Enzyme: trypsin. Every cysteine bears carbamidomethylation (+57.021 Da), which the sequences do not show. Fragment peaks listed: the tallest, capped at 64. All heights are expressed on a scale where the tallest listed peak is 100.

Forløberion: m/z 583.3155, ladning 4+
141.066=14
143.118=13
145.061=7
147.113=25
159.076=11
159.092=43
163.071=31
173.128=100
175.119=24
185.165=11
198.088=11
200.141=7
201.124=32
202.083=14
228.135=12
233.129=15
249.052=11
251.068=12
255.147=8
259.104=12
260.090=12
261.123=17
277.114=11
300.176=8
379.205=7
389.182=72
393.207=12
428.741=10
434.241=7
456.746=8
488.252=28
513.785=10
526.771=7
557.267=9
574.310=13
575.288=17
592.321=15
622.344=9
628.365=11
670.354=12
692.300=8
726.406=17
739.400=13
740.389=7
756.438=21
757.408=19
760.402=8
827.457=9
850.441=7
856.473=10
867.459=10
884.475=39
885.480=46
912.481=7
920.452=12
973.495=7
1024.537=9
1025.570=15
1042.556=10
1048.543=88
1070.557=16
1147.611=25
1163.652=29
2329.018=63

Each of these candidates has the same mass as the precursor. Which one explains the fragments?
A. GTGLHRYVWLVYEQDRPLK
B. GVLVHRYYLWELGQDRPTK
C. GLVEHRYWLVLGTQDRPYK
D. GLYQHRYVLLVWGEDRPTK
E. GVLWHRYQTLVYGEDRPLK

Answer: A

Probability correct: 99%
What each peak is:
- y1, 147.113
- y6, 756.438
- y7, 885.480
- y8, 1048.543
- y9, 1147.611
- y9 2+, 574.310
- b2, 159.076
- b6, 622.344
- b7 2+, 393.207
- b8, 884.475
- b9, 1070.557
- b10 2+, 592.321
- y7-H2O 2+, 434.241
- b2-H2O, 141.066
- b3-H2O, 198.088
- b9-H2O 2+, 526.771
- a9, 1042.556
- immonium W, 159.092